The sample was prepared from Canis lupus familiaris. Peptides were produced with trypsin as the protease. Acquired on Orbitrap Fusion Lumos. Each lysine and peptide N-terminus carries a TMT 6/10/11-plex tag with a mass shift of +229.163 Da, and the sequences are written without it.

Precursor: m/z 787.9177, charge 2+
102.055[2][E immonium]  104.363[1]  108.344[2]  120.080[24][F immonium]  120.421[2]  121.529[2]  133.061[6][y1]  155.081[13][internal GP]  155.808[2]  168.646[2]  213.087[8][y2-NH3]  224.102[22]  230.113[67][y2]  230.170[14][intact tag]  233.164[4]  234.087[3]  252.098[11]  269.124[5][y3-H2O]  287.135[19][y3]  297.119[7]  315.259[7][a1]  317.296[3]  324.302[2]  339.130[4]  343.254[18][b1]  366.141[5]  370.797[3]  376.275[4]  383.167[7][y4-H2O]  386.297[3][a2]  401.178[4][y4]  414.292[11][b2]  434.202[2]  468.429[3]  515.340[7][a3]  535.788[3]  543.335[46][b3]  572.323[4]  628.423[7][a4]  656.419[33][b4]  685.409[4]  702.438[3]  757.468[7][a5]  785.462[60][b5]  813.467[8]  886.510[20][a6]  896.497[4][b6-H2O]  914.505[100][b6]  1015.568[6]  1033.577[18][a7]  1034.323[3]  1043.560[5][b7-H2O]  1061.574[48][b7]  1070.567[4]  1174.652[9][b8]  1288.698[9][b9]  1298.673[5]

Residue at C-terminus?
Asparagine, symbol N.

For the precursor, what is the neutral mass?
1573.821 Da; that is (m/z − 1.00728) times 2.

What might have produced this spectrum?
LAELEEFINGPN
Estimated probability: 0.99

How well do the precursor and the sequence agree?
The m/z should be 787.9168 in theory, so the error is +1.1 ppm.

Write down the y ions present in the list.
y1, y2, y3 and y4.

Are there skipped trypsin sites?
None present.